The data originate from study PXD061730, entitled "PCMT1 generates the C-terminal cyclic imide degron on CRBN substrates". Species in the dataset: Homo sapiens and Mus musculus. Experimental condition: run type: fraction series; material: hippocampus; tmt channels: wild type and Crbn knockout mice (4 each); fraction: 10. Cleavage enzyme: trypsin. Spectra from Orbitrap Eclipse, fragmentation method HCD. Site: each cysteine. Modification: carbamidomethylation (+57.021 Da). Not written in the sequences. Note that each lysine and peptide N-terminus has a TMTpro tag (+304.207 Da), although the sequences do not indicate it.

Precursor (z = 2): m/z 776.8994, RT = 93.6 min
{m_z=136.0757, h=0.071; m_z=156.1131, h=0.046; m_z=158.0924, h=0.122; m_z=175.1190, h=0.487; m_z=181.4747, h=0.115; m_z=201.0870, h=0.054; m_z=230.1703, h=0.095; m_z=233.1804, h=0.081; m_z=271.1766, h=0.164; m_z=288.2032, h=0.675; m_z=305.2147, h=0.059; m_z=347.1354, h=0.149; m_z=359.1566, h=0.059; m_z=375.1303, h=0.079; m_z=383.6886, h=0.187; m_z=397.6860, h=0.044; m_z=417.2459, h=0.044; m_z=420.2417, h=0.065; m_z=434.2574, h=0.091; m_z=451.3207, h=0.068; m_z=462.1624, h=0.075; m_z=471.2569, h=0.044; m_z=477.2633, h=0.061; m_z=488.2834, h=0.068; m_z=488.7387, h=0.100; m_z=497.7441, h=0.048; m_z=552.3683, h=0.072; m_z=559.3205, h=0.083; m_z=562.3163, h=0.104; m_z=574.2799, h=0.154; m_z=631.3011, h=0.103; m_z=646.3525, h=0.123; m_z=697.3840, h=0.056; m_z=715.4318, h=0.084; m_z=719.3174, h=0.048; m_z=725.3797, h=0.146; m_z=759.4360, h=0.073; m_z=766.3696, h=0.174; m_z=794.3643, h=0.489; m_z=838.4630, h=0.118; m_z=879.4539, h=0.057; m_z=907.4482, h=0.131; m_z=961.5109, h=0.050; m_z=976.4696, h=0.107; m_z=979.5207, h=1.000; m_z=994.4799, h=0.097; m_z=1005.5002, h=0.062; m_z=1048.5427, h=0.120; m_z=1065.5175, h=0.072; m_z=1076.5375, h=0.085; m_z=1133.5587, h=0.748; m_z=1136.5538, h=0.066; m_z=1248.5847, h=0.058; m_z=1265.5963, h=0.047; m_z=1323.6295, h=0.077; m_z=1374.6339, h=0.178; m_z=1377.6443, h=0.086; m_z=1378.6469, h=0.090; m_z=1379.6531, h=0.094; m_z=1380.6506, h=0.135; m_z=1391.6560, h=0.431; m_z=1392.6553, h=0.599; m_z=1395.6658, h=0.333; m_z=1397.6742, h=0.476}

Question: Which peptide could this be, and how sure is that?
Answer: DGN[Ammonia-loss]GYISAAELR (prob. 0.90)

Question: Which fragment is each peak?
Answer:
mz,ion
175.1190,y1
288.2032,y2
417.2459,y3
488.2834,y4
559.3205,y5
646.3525,y6
759.4360,y7
979.5207,y9
1076.5375,y10
1133.5587,y11
420.2417,b1
477.2633,b2
574.2799,b3
631.3011,b4
794.3643,b5
907.4482,b6
994.4799,b7
1065.5175,b8
1136.5538,b9
1265.5963,b10
158.0924,y1-NH3
271.1766,y2-NH3
471.2569,y4-NH3
961.5109,y9-H2O
976.4696,b7-H2O
766.3696,a5
879.4539,a6
201.0870,int. AE
359.1566,int. SAAE
375.1303,int. GN[Ammonia-loss]GY
136.0757,Imm-Y
305.2147,intact tag

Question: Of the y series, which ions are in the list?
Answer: y1, y2, y3, y4, y5, y6, y7, y9, y10 and y11.